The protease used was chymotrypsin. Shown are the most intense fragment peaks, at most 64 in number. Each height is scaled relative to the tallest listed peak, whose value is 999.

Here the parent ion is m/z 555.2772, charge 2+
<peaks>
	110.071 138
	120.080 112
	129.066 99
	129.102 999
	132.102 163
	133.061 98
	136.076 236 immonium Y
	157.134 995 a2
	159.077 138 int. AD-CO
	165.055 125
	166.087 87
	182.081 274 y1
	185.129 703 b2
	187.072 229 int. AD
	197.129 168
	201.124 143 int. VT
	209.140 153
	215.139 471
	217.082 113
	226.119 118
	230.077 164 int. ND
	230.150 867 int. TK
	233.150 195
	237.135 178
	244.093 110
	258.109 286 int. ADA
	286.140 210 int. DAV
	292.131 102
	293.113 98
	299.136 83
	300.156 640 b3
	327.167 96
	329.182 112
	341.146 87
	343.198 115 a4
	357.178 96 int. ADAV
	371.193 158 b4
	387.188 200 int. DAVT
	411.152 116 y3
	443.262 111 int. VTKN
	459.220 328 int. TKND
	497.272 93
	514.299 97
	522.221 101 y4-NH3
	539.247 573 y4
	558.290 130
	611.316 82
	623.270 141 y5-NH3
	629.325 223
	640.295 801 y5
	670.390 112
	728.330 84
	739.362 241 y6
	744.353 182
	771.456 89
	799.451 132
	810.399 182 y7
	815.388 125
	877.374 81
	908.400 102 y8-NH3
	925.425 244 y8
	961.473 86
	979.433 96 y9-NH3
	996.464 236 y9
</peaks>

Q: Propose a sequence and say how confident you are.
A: IADAVTKNDY
Probability: 99%

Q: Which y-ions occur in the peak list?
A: y1, y3, y4, y5, y6, y7, y8 and y9.